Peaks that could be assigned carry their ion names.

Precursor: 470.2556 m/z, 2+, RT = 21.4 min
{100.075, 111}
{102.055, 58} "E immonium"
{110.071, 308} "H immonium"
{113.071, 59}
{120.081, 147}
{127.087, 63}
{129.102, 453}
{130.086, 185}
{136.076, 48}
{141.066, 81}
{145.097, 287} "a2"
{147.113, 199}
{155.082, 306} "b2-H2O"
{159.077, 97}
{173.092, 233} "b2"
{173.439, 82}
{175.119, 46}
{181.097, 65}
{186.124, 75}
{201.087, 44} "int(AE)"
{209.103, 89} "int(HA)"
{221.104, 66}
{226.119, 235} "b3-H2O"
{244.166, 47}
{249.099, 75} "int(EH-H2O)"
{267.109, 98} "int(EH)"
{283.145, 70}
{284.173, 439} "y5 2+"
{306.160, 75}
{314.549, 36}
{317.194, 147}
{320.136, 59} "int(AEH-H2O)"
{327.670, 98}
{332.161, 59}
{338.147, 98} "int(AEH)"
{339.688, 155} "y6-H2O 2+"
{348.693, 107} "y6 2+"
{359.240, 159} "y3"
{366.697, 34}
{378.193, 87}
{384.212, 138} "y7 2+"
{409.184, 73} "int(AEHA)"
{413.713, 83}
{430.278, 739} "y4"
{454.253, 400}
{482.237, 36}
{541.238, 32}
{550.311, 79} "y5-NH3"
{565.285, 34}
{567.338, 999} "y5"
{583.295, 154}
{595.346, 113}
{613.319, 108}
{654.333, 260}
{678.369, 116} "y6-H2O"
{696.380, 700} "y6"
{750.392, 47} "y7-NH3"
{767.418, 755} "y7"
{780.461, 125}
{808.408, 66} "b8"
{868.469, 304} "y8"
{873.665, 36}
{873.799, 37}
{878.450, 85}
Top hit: ATAEHAARL (confidence 0.99)
Modified residues: none | Chemical formula: C39H66N14O13 | Calculated monoisotopic mass: 938.4934 Da | Mass error: +3.5 ppm | Taxon: Homo sapiens | Precursor neutral mass: 938.497 Da

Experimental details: Species sampled: Homo sapiens. No protease was used to prepare these peptides. Data were collected on Orbitrap Fusion.